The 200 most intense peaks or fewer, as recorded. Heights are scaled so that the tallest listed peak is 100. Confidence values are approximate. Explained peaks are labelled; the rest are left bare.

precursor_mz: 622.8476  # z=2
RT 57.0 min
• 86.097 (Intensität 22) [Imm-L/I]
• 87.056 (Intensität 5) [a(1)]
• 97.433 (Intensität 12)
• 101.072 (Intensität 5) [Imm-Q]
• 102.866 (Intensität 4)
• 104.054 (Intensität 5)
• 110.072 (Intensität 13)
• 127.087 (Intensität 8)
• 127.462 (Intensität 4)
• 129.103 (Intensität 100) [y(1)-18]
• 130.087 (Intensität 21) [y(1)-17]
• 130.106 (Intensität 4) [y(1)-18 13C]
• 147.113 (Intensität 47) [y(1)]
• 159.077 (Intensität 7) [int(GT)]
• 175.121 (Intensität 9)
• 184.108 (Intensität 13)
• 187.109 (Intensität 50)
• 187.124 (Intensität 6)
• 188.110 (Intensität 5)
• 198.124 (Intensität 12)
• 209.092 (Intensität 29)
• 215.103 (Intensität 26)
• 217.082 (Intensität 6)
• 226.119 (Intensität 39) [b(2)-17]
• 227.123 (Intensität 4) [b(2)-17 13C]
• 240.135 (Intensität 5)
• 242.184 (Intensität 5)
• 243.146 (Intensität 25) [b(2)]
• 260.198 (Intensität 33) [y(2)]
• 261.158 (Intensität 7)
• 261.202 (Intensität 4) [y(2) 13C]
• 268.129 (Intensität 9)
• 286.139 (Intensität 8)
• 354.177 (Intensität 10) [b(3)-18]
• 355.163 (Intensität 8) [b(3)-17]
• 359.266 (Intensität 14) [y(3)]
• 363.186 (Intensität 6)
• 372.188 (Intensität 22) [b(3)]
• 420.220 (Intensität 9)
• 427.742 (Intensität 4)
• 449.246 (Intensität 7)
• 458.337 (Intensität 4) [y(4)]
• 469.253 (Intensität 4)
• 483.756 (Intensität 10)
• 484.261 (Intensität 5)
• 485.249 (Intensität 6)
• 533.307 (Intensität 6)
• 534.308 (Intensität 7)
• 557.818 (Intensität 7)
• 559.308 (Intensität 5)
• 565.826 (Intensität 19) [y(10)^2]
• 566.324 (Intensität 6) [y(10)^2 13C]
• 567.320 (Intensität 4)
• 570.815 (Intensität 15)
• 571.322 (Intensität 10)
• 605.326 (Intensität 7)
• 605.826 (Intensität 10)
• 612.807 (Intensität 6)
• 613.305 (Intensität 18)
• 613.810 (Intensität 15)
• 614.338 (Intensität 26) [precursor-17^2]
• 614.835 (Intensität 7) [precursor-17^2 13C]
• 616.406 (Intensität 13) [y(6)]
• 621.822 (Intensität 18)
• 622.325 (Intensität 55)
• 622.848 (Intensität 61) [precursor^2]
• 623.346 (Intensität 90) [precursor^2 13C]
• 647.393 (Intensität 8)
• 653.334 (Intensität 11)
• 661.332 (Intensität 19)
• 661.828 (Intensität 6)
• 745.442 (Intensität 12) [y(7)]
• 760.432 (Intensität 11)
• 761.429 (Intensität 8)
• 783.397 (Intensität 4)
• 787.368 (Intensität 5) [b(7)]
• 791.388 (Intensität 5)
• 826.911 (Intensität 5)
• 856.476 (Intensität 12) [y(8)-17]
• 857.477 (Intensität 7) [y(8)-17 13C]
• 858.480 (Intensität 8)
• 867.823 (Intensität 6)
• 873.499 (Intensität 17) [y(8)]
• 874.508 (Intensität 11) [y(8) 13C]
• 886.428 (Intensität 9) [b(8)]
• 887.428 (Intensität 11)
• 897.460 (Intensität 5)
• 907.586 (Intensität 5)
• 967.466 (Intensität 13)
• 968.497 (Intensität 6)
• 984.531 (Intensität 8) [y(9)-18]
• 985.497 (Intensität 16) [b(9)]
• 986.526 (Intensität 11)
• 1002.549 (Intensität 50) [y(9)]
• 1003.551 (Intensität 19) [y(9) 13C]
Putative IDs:
1. NKEQEGTVVLK (confidence 0.99)
Molecular formula: C53H93N15O19; Error: +2.8 ppm; Bond coverage: 9 of 10; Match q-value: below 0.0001; Protein's organism: Mus musculus; Neutral mass: 1243.681 Da; Order not fixed by the main ion series: G6-T7

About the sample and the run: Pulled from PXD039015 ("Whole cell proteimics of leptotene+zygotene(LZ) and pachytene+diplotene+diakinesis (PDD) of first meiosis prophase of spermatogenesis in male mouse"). Species sampled: Mus musculus. Protease for the digest: trypsin. Fragmentation: HCD; instrument: Q Exactive Plus.